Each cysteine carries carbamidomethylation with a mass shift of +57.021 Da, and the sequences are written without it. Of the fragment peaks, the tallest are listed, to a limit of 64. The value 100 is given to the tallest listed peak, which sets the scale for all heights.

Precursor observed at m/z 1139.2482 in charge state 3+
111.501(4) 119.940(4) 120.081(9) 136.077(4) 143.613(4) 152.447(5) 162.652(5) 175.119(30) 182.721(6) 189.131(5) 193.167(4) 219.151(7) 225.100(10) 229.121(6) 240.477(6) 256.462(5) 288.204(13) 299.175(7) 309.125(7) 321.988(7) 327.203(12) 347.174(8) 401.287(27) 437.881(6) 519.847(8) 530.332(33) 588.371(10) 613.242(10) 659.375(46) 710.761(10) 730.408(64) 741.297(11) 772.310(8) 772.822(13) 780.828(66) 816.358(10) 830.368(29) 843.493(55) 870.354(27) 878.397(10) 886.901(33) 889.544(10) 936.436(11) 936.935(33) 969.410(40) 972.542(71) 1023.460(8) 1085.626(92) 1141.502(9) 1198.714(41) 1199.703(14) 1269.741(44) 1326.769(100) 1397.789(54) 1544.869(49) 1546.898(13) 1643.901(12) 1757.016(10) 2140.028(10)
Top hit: SHMQEQEVGDGTNFVLVFAGALLELAEELLR
Confidence: 99%
Calculated monoisotopic mass: 3414.7130 Da; Error: +2.9 ppm; Protein's organism: Homo sapiens; Observed mass: 3414.723 Da; Order not shown by the fragments: S1-H2, M3-E5, G9-F14
Annotated peaks:
| m/z | ion |
|---|---|
| 175.119 | y1 |
| 288.204 | y2 |
| 401.287 | y3 |
| 530.332 | y4 |
| 659.375 | y5 |
| 730.408 | y6 |
| 843.493 | y7 |
| 972.542 | y8 |
| 1085.626 | y9 |
| 1198.714 | y10 |
| 1269.741 | y11 |
| 1326.769 | y12 |
| 1397.789 | y13 |
| 1544.869 | y14 |
| 1757.016 | y16 |
| 225.100 | b2 |
| 613.242 | b5 |
| 741.297 | b6 |
| 870.354 | b7 |
| 969.410 | b8 |
| 780.828 | b14++ |
| 830.368 | b15++ |
| 886.901 | b16++ |
| 936.436 | b17++ |
| 772.310 | b14-NH3++ |
| 878.397 | b16-NH3++ |
| 347.174 | int FAGA |
| 120.081 | imm F |

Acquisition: The sample under study is from Homo sapiens. The experiment used HCD for fragmentation.